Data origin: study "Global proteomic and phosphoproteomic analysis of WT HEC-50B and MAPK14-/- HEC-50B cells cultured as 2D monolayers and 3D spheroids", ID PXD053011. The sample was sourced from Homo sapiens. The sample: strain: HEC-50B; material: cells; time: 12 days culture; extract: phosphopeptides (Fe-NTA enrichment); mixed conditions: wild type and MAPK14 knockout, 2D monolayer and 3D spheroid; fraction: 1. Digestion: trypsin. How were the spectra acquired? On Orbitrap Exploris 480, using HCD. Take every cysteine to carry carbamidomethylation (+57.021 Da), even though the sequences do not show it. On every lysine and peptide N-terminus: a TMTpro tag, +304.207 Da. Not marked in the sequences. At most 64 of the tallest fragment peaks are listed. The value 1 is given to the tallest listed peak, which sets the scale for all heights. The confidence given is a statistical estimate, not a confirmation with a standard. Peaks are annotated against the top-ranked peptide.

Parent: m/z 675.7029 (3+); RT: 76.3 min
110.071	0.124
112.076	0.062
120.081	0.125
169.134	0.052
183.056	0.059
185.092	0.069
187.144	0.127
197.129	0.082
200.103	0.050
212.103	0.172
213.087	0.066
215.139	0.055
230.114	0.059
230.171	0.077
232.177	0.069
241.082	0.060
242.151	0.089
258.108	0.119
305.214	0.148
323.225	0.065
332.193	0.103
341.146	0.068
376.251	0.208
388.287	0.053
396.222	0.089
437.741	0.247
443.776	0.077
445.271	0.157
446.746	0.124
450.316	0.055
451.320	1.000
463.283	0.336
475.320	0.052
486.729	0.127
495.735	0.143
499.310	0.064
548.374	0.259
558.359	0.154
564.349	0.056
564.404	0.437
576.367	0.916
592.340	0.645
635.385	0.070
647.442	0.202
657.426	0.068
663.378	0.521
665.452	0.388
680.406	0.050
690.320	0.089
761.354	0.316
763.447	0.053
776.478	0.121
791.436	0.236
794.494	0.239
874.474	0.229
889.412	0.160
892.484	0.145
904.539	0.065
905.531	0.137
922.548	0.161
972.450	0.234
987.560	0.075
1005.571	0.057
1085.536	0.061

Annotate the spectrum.
451.32  y1
592.34  b3-H3PO4
663.38  b4-H3PO4
564.40  y2
665.45  y3
761.35  b4
794.49  y4
791.44  b5-H3PO4
972.45  b6-H2O
376.25  b1
647.44  y3-H2O
212.10  internal-QT-H2O
922.55  y5
889.41  b5
445.27  b2-H3PO4
305.21  whole tag
892.48  b6-H3PO4
905.53  y5-NH3
187.14  internal-TL-CO
120.08  imm(F)
776.48  y4-H2O
258.11  internal-QE
690.32  b3
242.15  internal-LQ
197.13  internal-TL-H2O
904.54  y5-H2O
1085.54  b7-H2O
230.11  internal-QT
1005.57  b7-H3PO4
215.14  internal-TL
200.10  internal-AQ

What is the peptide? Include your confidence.
AS[Phospho]FAQTLQETLK
Confidence in the match: very strong

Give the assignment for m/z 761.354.
The m/z 761.354 peak is b4, meaning the first 4 residues (ASFA), charge 1+.

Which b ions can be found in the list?
b1, b3, b4 and b5.

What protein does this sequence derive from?
Endonuclease/exonuclease/phosphatase family domain-containing protein 1 (EEPD1, Q7L9B9), residues 427 to 438.

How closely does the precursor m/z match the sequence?
The m/z should be 675.7020 in theory, so the error is +1.4 ppm.